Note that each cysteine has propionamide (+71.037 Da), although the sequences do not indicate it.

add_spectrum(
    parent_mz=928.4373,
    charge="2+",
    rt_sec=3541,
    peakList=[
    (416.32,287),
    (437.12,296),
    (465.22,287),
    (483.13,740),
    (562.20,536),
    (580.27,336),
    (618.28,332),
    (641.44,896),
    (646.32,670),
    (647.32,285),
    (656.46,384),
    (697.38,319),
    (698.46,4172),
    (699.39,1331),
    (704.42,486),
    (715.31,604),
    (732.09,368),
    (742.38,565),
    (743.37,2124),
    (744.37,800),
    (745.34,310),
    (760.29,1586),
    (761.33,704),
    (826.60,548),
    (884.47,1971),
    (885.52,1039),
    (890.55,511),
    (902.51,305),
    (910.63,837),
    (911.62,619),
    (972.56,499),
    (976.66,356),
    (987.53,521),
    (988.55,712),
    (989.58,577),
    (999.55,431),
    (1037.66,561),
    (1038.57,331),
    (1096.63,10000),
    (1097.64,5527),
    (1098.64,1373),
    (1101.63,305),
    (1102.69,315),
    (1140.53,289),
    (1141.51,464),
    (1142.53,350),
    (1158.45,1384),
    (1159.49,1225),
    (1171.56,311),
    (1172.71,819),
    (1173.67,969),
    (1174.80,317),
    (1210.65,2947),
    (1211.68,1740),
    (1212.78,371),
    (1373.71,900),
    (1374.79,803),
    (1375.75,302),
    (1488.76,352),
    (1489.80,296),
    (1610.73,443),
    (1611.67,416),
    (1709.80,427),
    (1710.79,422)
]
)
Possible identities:
- FGYDYNPDWGPQGIVK	confident
Monoisotopic mass: 1854.8577 Da
Precursor error: +1.3 ppm
Explained intensity: 76%
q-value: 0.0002
Neutral mass: 1854.860 Da
Residues the ladder does not order: F1-G2, P11-Q12, G13-I14
Identified fragments: y4 416.32, y6 641.44, y7 698.46, y8 884.47, y9 999.55, y10 1096.63, y11 1210.65, y12 1373.71, y13 1488.76, y14 2+ 826.60, b4 483.13, b5 646.32, b6 760.29, b9 1158.45, b14 1610.73, b15 1709.80, b4-H2O 465.22, b6-H2O 742.38, b6-NH3 743.37, b9-H2O 1140.53, b9-NH3 1141.51, a5 618.28, b5 M+1 647.32, y7 M+1 699.39, b6-NH3 M+1 744.37, b6 M+1 761.33, y8 M+1 885.52, y10 M+1 1097.64, b9-NH3 M+1 1142.53, b9 M+1 1159.49, y11 M+1 1211.68, y12 M+1 1374.79, y13 M+1 1489.80, b14 M+1 1611.67, b15 M+1 1710.79

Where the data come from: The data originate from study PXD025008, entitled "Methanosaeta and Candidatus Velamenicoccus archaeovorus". The sample: run type: fraction series; organism: Methanosaeta and Candidatus Velamenicoccus archaeovorus (enrichment culture); material: cells; medium: methanogenic medium with limonene as carbon source; extract: 10 000 S pellet (10kS cells); fraction: gel slice 02. Proteins were cut into peptides with trypsin. Spectra were recorded on LTQ Orbitrap Velos using CID fragmentation. Low-resolution MS/MS; allow 0.5 m/z on fragment masses.